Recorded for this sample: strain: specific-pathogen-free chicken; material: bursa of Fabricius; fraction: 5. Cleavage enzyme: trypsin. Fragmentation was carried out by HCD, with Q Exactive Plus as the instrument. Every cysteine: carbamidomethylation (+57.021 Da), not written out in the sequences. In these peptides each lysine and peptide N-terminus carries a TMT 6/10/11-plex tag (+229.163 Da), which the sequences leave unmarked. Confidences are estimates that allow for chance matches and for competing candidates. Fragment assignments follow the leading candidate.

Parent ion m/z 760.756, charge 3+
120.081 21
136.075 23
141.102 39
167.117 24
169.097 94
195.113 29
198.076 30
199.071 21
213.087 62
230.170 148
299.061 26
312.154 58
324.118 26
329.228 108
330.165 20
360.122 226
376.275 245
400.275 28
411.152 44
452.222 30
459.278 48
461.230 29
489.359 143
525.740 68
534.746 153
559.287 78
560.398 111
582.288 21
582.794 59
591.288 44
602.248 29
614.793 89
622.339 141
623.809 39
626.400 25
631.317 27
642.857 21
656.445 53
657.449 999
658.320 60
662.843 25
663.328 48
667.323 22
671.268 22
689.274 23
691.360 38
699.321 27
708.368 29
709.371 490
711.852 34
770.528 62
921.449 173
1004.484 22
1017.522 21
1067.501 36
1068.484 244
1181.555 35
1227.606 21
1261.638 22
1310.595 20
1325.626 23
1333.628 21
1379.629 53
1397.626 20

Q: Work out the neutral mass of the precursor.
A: 2279.246 Da [(m/z − 1.00728) × 3].

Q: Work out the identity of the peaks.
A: 376.28 = y1 +K, 489.36 = y2 +I, 560.40 = y3 +A, 657.45 = y4 +P, 329.23 = y4(2+), 770.53 = y5 +I, 459.28 = b2 +TQ, 622.34 = b3 +Y, 709.37 = b4 +S, 921.45 = b6 +PD, 1068.48 = b7 +M(ox), 691.36 = b4-H2O, 1004.48 = b7-CH4SO, 1379.63 = b10-H2O, 141.10 = internal PA-CO, 169.10 = internal PA, 213.09 = internal PD, 312.15 = internal LES-H2O, 330.17 = internal LES, 360.12 = internal PDM(ox), 602.25 = internal PDM(ox)LE, 136.08 = Imm-Y, 230.17 = intact tag

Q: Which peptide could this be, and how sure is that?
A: TQYSPDM(ox)LESLIPAIK
Probability: 0.99
Runners-up: none

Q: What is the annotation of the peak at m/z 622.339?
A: For m/z 622.339, the assignment is b3: the first 3 residues (TQY), charge 1+.

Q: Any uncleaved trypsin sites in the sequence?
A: None were missed.

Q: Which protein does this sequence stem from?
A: Aminopeptidase (NPEPPS, A0A8V0ZZ05), residues 547 to 562.